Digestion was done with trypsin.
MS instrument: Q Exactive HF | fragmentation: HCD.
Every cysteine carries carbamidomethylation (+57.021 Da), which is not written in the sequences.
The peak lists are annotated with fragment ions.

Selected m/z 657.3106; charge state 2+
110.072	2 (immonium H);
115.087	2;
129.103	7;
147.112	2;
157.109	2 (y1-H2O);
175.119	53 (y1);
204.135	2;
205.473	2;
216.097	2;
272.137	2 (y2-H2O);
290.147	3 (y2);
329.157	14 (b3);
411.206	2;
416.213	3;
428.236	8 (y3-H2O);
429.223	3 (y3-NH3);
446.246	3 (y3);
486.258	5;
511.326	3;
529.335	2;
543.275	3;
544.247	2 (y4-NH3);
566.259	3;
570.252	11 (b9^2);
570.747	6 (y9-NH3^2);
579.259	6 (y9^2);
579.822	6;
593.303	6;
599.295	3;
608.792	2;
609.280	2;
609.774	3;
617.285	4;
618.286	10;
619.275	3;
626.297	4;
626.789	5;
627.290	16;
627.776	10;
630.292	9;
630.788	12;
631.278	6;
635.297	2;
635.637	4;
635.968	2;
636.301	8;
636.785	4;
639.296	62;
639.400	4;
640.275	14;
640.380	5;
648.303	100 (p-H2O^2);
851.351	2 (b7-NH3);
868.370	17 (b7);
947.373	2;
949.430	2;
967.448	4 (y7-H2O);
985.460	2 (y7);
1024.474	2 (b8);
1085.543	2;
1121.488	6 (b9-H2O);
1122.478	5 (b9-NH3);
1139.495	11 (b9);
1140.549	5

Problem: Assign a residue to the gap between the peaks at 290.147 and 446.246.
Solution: The step is 156.099; arginine (R) has residue mass 156.101 and matches it.

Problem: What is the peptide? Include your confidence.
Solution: RGDTWHDRDR
Match probability: 99%
Runners-up: none